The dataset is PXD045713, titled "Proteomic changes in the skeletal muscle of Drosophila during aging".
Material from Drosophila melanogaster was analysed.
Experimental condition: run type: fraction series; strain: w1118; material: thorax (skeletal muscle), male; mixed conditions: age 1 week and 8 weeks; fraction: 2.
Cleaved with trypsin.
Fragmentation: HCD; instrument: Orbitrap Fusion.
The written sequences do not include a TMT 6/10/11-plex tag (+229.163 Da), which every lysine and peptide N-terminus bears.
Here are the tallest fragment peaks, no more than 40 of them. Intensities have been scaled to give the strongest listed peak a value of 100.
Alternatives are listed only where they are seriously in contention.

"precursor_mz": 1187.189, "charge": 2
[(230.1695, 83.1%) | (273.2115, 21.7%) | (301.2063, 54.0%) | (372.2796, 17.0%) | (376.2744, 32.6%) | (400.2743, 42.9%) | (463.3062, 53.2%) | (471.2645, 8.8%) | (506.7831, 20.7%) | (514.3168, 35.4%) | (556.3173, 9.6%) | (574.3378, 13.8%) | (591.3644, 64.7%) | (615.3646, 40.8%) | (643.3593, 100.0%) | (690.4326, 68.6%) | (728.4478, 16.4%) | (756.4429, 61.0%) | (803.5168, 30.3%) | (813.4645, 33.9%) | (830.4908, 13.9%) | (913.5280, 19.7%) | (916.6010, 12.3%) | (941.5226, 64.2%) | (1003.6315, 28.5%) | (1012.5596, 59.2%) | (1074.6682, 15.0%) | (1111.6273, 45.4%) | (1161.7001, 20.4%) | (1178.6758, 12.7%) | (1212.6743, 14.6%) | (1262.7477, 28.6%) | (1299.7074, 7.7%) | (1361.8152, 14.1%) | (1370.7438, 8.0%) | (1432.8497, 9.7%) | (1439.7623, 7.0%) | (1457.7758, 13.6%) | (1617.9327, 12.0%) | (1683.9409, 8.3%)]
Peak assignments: y(1)+ at 376.2744, y(2)+ at 463.3062, y(3)+ at 591.3644, y(4)+ at 690.4326, y(5)+ at 803.5168, y(6)+ at 916.6010, y(7)+ at 1003.6315, y(8)+ at 1074.6682, y(9)+ at 1161.7001, y(10)+ at 1262.7477, y(11)+ at 1361.8152, y(12)+ at 1432.8497, y(14)+ at 1617.9327, b(1)+ at 301.2063, b(2)+ at 400.2743, b(3)+ at 514.3168, b(4)+ at 643.3593, b(5)+ at 756.4429, b(6)+ at 813.4645, b(7)+ at 941.5226, b(8)+ at 1012.5596, b(9)+ at 1111.6273, b(10)+ at 1212.6743, b(11)+ at 1299.7074, b(12)+ at 1370.7438, b(13)+ at 1457.7758, b(15)+ at 1683.9409, y(3)-NH3+ at 574.3378, b(13)-H2O+ at 1439.7623, a(1)+ at 273.2115, a(2)+ at 372.2796, a(4)+ at 615.3646, a(5)+ at 728.4478, a(7)+ at 913.5280, parent-NH3++ at 1178.6758, tag ion at 230.1695
Top hit: AVNELGQAVTSASLIVQSK [secure, 99%]
PTMs: only the fixed ones; Cleavages seen: 18 of 18; Protein match: Titin (sls, Q9I7U4); Protein positions: 1767-1785